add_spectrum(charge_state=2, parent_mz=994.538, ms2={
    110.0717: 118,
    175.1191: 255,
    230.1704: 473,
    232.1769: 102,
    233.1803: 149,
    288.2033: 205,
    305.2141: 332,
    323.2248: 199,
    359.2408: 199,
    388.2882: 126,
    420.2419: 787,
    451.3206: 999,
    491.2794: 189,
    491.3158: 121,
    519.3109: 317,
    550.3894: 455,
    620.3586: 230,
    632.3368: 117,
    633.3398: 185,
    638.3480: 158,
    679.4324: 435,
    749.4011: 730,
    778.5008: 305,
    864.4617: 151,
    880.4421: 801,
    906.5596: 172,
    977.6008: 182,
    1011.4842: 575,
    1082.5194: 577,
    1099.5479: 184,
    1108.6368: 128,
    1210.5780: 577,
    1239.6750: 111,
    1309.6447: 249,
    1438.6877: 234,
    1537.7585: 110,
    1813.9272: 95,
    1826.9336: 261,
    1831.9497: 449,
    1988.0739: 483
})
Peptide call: (+304.21)-DVTEMMAQVEVK(+304.21)
Conf.: high
Mods: a TMTpro tag on the N-terminus and a TMTpro tag on K12
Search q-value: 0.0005
Neutral mass: 1987.061 Da
Residues whose order the peaks leave open: none
Ion assignments:
ion	m/z
y1 +K(+304.21)	451.3206
y2 +V	550.3894
y3 +E	679.4324
y4 +V	778.5008
y5 +Q	906.5596
y6 +A	977.6008
y7 +M	1108.6368
y8 +M	1239.6750
b1 +(+304.21)-D	420.2419
b2 +V	519.3109
b3 +T	620.3586
b4 +E	749.4011
b5 +M	880.4421
b6 +M	1011.4842
b7 +A	1082.5194
b8 +Q	1210.5780
b9 +V	1309.6447
b10 +E	1438.6877
b11 +V	1537.7585
a2	491.3158
prec	1988.0739
tag ion	305.2141

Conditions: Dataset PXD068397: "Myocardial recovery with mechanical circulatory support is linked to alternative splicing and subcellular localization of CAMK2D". Species: Homo sapiens. Enzyme: trypsin. The measurements were made on Q Exactive HF-X. Where isotope peaks gave a fragment's charge, it was converted to its singly charged m/z.